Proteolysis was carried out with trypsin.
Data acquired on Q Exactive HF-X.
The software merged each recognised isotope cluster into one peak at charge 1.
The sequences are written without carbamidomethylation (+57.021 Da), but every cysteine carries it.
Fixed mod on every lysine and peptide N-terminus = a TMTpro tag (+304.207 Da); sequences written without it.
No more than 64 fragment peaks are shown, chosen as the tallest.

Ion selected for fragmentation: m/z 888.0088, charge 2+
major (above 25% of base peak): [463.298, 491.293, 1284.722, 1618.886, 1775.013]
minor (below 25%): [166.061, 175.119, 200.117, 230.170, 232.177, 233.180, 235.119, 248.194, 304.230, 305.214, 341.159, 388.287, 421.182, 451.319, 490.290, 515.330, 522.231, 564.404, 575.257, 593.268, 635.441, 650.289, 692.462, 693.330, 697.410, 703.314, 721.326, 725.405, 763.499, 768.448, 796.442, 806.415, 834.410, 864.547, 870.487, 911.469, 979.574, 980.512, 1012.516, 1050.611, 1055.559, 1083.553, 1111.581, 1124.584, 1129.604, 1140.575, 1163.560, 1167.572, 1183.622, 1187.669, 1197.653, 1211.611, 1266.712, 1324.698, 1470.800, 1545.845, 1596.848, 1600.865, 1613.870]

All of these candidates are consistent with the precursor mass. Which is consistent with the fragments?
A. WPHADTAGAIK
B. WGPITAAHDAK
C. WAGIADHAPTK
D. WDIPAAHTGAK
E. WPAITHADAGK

Final answer: A, WPHADTAGAIK. Matched fragment ions of the b and y series: 20 for A, 4 for B, 5 for C, 4 for D and 5 for E.

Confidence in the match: 99%
Annotation: y1 (451.319) | y2 (564.404) | y3 (635.441) | y4 (692.462) | y5 (763.499) | y6 (864.547) | y7 (979.574) | y7++ (490.290) | y8 (1050.611) | y9 (1187.669) | y10 (1284.722) | b1 (491.293) | b3 (725.405) | b4 (796.442) | b5 (911.469) | b6 (1012.516) | b7 (1083.553) | b8 (1140.575) | b9 (1211.611) | b10 (1324.698) | y10-H2O (1266.712) | a1 (463.298) | a3 (697.410) | a4 (768.448) | a7 (1055.559) | a9 (1183.622) | parent (1775.013) | internal-PH (235.119) | internal-PHAD (421.182) | internal-PHADT (522.231) | internal-PHADTA (593.268) | whole tag (305.214)